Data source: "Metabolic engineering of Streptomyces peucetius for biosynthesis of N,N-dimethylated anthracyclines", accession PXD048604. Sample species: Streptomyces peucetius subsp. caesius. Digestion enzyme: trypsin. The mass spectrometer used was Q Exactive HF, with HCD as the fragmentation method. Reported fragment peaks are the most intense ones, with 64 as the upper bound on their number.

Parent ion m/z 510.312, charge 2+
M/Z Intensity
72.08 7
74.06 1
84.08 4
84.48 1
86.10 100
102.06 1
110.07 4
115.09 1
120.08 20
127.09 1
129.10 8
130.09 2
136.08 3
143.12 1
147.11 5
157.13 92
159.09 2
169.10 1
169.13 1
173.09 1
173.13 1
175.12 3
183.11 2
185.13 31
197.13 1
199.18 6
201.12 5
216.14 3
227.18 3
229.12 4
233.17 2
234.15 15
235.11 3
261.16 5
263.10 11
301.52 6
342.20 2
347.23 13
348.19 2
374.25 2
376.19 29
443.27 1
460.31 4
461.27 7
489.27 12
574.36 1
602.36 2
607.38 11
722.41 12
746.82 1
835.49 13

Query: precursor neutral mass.
1018.609 Da, which is the difference m/z − 1.00728 multiplied by 2.

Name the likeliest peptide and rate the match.
- ALLDFLISK | 99%

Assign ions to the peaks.
147.11 = y1; 234.15 = y2; 347.23 = y3; 460.31 = y4; 607.38 = y5; 722.41 = y6; 835.49 = y7; 185.13 = b2; 129.10 = y1-18; 130.09 = y1-17; 216.14 = y2-18; 157.13 = a2; 173.13 = int(IS-28); 183.11 = int(IS-18); 199.18 = int(LL-28); 201.12 = int(IS); 227.18 = int(LL); 229.12 = int(LD); 233.17 = int(FL-28); 235.11 = int(DF-28); 261.16 = int(FL); 263.10 = int(DF); 342.20 = int(LLD); 374.25 = int(FLI); 376.19 = int(LDF); 489.27 = int(LLDF); 84.08 = immonium K-17; 86.10 = immonium L/I; 120.08 = immonium F

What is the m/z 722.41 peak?
Peak m/z 722.41 -> y6: the last 6 residues (DFLISK), charge 1+.